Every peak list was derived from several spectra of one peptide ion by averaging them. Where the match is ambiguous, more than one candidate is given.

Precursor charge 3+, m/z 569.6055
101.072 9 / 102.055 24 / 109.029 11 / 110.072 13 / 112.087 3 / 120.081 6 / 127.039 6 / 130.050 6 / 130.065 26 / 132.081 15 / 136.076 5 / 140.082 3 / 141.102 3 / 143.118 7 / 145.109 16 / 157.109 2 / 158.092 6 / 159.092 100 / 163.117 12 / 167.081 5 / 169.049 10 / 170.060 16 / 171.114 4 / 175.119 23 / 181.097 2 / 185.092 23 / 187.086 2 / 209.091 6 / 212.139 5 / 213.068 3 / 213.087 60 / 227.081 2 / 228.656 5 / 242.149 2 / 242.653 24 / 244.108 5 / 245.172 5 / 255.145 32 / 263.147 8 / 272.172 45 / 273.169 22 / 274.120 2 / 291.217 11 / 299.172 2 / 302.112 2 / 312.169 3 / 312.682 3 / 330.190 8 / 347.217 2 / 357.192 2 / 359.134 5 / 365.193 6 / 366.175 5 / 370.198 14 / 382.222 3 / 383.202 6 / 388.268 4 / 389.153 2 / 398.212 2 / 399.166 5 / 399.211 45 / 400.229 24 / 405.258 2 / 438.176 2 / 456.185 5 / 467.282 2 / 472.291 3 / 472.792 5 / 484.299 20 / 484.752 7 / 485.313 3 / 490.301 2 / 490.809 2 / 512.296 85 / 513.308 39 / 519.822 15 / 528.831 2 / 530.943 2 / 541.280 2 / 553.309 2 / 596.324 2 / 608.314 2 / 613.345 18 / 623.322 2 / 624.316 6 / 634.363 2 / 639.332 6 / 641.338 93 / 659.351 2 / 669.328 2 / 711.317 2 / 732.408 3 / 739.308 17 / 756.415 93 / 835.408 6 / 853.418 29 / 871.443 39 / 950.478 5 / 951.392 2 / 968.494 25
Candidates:
* [+144.1021]-QGS[+79.9663]LEPDWGLQPR (confidence 99%)
Elemental formula: C69[13C]3H112N20[15N]O25P
Calculated monoisotopic mass: 1705.7947 Da
Matched intensity: 73%
Bonds covered: 9 of 12
From protein: Transmembrane protein C16orf54 homolog (Q8C708)
Protein positions: 193-205
Taxon: Mus musculus
Explained peaks:
ion	m/z
immonium Q	101.072
immonium E	102.055
immonium R-NH3	112.087
internal GL-CO	143.118
cleaved tag	145.109
y1-H2O	157.109
y1-NH3	158.092
immonium W	159.092
internal GL	171.114
y1	175.119
internal PD-CO	185.092
internal PD	213.087
internal LQ	242.149
internal WG	244.108
a1	245.172
y2-NH3	255.145
y2	272.172
b1	273.169
internal DW-CO	274.120
internal GLQ	299.172
internal DW	302.112
b2	330.190
internal WGL	357.192
internal DWG	359.134
y6-NH3++	370.198
y3-H2O	382.222
y3-NH3	383.202
internal PDW	399.166
b3-H3PO4	399.211
y3	400.229
internal PDWG	456.185
y8++	484.752
b4-H3PO4	512.296
y4	513.308
y5-NH3	553.309
b5-H3PO4	641.338
a5	711.317
b5	739.308
y6	756.415
b7-H3PO4	853.418
y7	871.443
y8-H2O	950.478
b7	951.392
y8	968.494

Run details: The biological material was derived from Mus musculus. Peptides were fragmented with HCD.